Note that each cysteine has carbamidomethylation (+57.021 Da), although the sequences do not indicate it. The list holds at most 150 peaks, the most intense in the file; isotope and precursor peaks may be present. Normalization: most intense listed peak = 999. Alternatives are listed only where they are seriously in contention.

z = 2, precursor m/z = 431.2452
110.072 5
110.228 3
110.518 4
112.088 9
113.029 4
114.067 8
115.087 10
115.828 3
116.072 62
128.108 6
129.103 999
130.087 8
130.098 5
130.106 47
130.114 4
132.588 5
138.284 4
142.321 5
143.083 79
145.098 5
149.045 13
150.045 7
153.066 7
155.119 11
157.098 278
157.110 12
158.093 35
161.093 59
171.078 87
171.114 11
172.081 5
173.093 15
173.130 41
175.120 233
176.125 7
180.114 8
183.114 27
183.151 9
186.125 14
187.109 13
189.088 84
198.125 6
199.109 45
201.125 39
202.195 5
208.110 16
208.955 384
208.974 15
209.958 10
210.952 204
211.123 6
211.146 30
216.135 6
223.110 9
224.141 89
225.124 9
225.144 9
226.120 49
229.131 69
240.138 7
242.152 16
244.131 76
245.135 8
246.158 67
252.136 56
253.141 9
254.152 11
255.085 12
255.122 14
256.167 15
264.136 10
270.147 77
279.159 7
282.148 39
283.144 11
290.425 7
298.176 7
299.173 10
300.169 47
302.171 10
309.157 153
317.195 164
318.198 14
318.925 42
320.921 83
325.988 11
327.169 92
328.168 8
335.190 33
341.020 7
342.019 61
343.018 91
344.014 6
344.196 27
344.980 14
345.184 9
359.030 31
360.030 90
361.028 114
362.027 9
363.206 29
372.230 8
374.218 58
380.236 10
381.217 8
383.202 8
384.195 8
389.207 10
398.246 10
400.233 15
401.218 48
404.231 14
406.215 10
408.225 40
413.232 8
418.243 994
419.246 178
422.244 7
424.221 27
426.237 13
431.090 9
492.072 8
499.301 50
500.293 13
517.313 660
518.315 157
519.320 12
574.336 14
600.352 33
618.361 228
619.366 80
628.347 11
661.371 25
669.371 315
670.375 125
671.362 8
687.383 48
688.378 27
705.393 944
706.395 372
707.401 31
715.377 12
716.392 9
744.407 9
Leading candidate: RSTVTAAR (0.90)
Monoisotopic mass: 860.4828 Da; Error: -8.1 ppm; Share of listed intensity explained: 59%
What each peak is: 112.088 immonium R-17, 115.087 internal-AA-28, 143.083 internal-AA, 145.098 internal-TA-28, 157.110 y1-18, 158.093 y1-17, 161.093 internal-ST-28, 171.078 internal-ST-18, 172.081 internal-ST-18 M+1, 173.093 internal-TA, 173.130 internal-TV-28, 175.120 y1, 176.125 y1 M+1, 183.114 internal-TV-18, 189.088 internal-ST, 201.125 internal-TV, 226.120 internal-TAA-18, 229.131 y2-17, 244.131 internal-TAA, 245.135 internal-TAA M+1, 246.158 y2, 300.169 y3-17, 302.171 internal-TVT, 317.195 y3, 318.198 y3 M+1, 328.168 b3-17, 335.190 b7-18^2, 344.196 b7^2, 389.207 internal-STVT, 400.233 y4-18, 401.218 y4-17, 418.243 y4, 419.246 y4 M+1, 422.244 p-18^2, 499.301 y5-18, 517.313 y5, 518.315 y5 M+1, 519.320 y5 M+2, 600.352 y6-18, 618.361 y6, 619.366 y6 M+1, 669.371 b7-18, 670.375 b7-18 M+1, 687.383 b7, 705.393 y7, 706.395 y7 M+1, 707.401 y7 M+2

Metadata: Taxon: Homo sapiens. Fragmentation technique: HCD.